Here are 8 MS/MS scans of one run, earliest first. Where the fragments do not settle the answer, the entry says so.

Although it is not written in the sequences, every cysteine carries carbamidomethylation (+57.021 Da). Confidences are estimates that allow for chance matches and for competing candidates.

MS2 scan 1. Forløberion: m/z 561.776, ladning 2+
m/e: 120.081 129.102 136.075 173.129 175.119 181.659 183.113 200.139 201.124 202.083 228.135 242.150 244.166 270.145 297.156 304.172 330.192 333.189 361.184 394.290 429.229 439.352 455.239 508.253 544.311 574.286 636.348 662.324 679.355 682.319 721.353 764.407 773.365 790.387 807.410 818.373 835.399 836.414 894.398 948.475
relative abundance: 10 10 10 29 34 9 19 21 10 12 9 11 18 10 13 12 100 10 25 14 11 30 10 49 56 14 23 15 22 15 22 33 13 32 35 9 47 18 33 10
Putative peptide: SSINFDQSPK (prob. 0.99)
Mods: none
Formula: C48H75N13O18
Source protein: Possible transcriptional regulatory protein (Probably TetR-family) (Rv0238, O53661)
Protein positions: 77-86
Organism: Mycobacterium tuberculosis
Residues the ladder does not order: D6-S8, P9-K10
Assignments:
  120.081 immonium F
  129.102 y1-H2O
  244.166 y2
  270.145 b3-H2O
  361.184 y6 2+
  574.286 y5
  721.353 y6
  818.373 y7-NH3
  835.399 y7
  948.475 y8

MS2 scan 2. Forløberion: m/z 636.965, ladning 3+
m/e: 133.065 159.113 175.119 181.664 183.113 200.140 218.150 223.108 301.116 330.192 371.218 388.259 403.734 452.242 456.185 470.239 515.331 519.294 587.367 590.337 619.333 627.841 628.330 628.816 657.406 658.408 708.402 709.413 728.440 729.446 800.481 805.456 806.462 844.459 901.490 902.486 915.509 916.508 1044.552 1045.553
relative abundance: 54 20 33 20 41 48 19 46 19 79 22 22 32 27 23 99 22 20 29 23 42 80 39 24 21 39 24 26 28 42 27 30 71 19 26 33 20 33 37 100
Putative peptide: STANDIQANM(ox)EQAMGIAK (prob. 0.60)
Assignments:
  200.140 y2-H2O
  218.150 y2
  388.259 y4
  519.294 y5
  590.337 y6

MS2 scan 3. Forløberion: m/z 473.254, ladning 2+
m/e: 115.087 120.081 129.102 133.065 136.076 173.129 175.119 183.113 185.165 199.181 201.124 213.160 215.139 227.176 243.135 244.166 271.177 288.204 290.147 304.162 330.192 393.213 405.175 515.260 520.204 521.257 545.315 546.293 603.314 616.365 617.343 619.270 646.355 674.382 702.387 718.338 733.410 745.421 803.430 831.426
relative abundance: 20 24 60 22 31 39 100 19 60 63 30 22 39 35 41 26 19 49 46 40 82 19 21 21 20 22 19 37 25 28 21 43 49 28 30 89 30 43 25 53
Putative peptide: AAEKELER (prob. 0.90)
Mods: none
Formula: C39H68N12O15
Source protein: Alanine--tRNA ligase (alaS, P9WFW7)
Protein positions: 762-769
Organism: Mycobacterium tuberculosis
Residues the ladder does not order: E5-L6
Assignments:
  115.087 a2
  175.119 y1
  304.162 y2
  393.213 y6-H2O 2+
  546.293 y4
  674.382 y5
  803.430 y6
Looks chimeric with: ILVVDDDR (2+, m/z 472.76): b2 227.176, y2 290.147, y3 405.175, y4 520.204, y5 619.270, y6 718.338, y7 831.426

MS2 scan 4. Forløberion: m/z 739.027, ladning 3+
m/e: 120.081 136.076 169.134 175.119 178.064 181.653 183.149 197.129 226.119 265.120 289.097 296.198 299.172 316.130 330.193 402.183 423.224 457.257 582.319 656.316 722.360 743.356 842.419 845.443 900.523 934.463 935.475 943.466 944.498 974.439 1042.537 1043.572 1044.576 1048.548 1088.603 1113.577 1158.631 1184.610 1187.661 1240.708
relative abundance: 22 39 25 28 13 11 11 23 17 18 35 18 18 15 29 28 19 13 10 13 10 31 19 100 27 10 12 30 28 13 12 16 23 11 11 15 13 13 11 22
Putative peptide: YEPVDEANLAAVTVSAAHSDR (prob. 0.90)
Mods: none
Formula: C94H147N27O35
Source protein: Replicative DNA helicase DnaB (dnaB, P9WMR3)
Protein positions: 532-552
Organism: Mycobacterium tuberculosis
Residues the ladder does not order: Y1-L9, A16-D20
Assignments:
  136.076 immonium Y
  175.119 y1
  265.120 a2
  299.172 int. ANL
  656.316 y6
  743.356 y7
  842.419 y8
  943.466 y9
  1042.537 y10
  1113.577 y11
  1184.610 y12
Looks chimeric with: CQLLTADGDPVVVPGPHGPQR (3+, m/z 738.38): b2 289.097, b3 402.183, y4 457.257, y8 845.443, b9 974.439

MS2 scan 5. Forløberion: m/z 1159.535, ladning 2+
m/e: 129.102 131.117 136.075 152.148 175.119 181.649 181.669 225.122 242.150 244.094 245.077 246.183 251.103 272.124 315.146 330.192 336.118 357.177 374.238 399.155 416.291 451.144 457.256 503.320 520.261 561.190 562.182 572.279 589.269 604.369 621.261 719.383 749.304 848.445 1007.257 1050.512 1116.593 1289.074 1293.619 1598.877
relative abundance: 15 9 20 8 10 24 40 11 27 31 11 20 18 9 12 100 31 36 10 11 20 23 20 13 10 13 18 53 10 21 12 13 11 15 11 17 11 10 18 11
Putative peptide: IQDYGDVAYGWAMEDTSGIVK (prob. 0.99)
Mods: none
Formula: C103H152N24O35S
Source protein: Mycothione reductase (mtr, P9WHH3)
Protein positions: 376-396
Organism: Mycobacterium tuberculosis
Residues the ladder does not order: I1-Q2, Y4-Y9, G10-W11, A12-M13, G18-I19, V20-K21
Assignments:
  129.102 y1-H2O
  136.075 immonium Y
  225.122 b2-NH3
  242.150 b2
  246.183 y2
  272.124 int. GDV
  315.146 int. GWA
  336.118 int. DYG
  357.177 b3
  416.291 y4
  451.144 int. DYGD
  503.320 y5
  604.369 y6
  719.383 y7
  848.445 y8
  1050.512 y10
  1293.619 y12

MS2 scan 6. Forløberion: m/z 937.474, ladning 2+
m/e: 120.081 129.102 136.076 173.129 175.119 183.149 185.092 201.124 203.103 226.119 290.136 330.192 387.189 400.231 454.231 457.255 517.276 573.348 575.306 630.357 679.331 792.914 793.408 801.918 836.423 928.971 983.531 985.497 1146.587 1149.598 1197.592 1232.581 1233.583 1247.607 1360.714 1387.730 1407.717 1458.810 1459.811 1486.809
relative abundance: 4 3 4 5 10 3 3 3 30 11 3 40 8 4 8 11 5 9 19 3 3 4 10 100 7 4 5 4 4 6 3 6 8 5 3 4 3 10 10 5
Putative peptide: GVDPQIDFSNIDEIRR (prob. 0.90)
Mods: none
Formula: C80H128N24O28
Source protein: 2-isopropylmalate synthase (leuA, P9WQB3)
Protein positions: 335-350
Organism: Mycobacterium tuberculosis
Residues the ladder does not order: G1-D3, P4-D7, F8-D12, E13-R15
Assignments:
  120.081 immonium F
  129.102 a2
  175.119 y1
  226.119 int. PQ
  454.231 int. DPQI
  573.348 y4
  575.306 y9 2+
  792.914 y13-H2O 2+
  793.408 y13-NH3 2+
  801.918 y13 2+
  928.971 prec-NH3 2+
  1149.598 y9
  1247.607 y10-NH3

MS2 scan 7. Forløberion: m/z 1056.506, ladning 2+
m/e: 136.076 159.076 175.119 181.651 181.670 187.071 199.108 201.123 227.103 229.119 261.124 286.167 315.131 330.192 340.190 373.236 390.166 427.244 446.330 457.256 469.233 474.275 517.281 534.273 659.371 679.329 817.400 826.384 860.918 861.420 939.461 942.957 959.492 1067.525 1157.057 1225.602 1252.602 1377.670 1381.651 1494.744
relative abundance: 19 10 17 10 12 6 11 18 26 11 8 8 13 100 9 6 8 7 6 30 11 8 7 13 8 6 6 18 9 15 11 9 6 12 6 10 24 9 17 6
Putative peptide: EVYPELEGQQIYEMLDR (prob. 0.99)
Mods: none
Formula: C93H142N22O32S
Source protein: Multidomain regulatory protein Rv1364c (Rv1364c, P9WLZ7)
Protein positions: 61-77
Organism: Mycobacterium tuberculosis
Residues the ladder does not order: E1-V2, P4-E5, G8-Q9, Y12-E13, M14-D16
Assignments:
  136.076 immonium Y
  175.119 y1
  201.123 a2
  229.119 b2
  315.131 int. EGQ
  340.190 int. PEL
  390.166 int. YPE
  469.233 int. PELE
  534.273 y4
  826.384 y6
  860.918 y14 2+
  861.420 y14 2+ M+1
  939.461 y7
  1067.525 y8
  1252.602 y10
  1381.651 y11
  1494.744 y12

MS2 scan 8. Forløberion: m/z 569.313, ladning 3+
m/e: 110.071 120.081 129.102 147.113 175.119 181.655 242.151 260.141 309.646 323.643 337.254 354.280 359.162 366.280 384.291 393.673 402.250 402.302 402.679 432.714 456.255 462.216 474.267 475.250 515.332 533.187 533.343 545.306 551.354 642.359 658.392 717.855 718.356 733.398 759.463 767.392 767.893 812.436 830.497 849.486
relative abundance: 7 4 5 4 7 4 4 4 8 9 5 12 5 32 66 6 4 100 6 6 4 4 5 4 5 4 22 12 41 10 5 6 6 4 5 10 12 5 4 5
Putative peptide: LQLLHEQDALGALER (prob. 0.90)
Mods: none
Formula: C74H124N22O24
Source protein: Uncharacterized protein Rv0501 (Rv0501, P9WKT3)
Protein positions: 229-243
Organism: Mycobacterium tuberculosis
Residues the ladder does not order: L1-Q2, L3-A9, G11-E14
Assignments:
  110.071 immonium H
  175.119 y1
  242.151 b2
  545.306 y5
  658.392 y6

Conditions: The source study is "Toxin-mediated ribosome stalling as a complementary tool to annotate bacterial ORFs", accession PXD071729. The material is from Mycobacterium tuberculosis H37Rv. Digestion was done with trypsin. Instrument: Orbitrap Eclipse.